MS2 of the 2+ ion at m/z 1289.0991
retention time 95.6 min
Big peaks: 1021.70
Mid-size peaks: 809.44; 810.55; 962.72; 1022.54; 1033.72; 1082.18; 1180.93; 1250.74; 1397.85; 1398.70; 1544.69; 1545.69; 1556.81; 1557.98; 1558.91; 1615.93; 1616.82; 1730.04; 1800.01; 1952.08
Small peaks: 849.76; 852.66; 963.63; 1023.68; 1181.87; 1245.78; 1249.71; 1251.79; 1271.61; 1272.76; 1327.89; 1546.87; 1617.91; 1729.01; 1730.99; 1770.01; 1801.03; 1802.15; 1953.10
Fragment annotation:
ion	m/z
y8	1021.70
y11	1250.74
y12	1397.85
y14	1615.93
y15	1729.01
y16	1800.01
y19++	1082.18
b8	849.76
b9	962.72
b10	1033.72
b11	1180.93
b12	1327.89
b15	1556.81
b9 M+1	963.63
y8 M+1	1022.54
b11 M+1	1181.87
y11 M+1	1251.79
y12 M+1	1398.70
b15 M+1	1557.98
y14 M+1	1616.82
y15 M+1	1730.04
y16 M+1	1801.03
Ranking: {"LVMAPEHAIAFFGGDPDNFEFPR": "90%"}
Formula: C120H169N29O33S
Monoisotopic mass: 2576.2158 Da
Error: -12.5 ppm
Explained intensity: 73%
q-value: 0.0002
Protein's organism: Myxococcus xanthus
Measured neutral mass: 2576.184 Da

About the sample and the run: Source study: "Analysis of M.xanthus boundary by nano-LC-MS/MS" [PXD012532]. Organism: Myxococcus xanthus DK 1622. Conditions of this sample: strain: DK1622; material: colony cells from interaction zone; medium: CTT agar (1.5%); pairing: wild type with wild type (non-boundary); genotype: wild type. enzyme=trypsin. Mass spectrometer LTQ Orbitrap Velos, fragmentation CID. The fragment scans are low resolution (about ±0.5 m/z).